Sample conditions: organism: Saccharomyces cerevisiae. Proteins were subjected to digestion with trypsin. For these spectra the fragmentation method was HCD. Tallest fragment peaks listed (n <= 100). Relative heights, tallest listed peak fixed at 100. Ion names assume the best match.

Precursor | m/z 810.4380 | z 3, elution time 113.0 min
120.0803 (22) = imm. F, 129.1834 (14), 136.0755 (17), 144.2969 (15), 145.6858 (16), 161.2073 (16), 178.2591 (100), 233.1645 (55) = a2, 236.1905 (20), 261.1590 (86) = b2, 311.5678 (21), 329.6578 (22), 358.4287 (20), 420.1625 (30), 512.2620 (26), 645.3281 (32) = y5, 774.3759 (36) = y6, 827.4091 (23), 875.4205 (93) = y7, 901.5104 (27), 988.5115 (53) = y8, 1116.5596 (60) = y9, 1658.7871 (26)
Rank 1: LFLPSVDLDSILQLTENELNR 0.90
Elemental formula: C108H177N27O36
Precursor error: +3.0 ppm
Matched intensity: 53%
Bonds covered: 6 of 20
Precursor neutral mass: 2428.292 Da
Order not fixed by the main ion series: L1-F2, L3-L12, N17-R21